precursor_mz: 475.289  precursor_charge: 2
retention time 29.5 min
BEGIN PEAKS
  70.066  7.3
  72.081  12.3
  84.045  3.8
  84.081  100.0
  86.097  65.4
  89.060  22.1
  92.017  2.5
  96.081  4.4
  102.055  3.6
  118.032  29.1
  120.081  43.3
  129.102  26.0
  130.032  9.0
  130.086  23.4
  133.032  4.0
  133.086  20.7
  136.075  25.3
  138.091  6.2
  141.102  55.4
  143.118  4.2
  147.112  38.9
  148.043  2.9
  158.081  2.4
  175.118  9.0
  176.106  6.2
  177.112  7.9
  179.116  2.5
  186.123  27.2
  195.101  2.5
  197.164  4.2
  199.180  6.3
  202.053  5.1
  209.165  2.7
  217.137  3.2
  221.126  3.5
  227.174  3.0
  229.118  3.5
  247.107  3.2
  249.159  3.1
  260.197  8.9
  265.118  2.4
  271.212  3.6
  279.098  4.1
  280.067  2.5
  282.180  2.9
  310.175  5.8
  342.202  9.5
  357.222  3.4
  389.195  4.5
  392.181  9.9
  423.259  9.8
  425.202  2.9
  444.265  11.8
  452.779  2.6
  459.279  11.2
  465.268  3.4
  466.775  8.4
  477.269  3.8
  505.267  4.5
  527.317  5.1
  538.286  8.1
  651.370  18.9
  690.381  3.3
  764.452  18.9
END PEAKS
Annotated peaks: 84.081: immonium K-NH3; 86.097: immonium L/I; 147.112: y1; 186.123: b1; 129.102: y1-H2O; 136.075: immonium Y; 130.086: y1-NH3; 651.370: y5; 764.452: y6; 392.181: internal-LDY; 423.259: y3; 342.202: internal-LLD; 260.197: y2; 466.775: precursor-NH3++; 538.286: y4; 527.317: b4; 505.267: internal-LLDY; 271.212: a2; 690.381: b5; 282.180: b2-NH3
Sequence: [+57.0215]-KLLDYLK
Confidence: possible
Lower-ranked matches: K[+57.0215]LLDYLK - unlikely

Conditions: Sample details: method: data-dependent acquisition. Proteins were cut into peptides with trypsin. How were the ions fragmented? By HCD.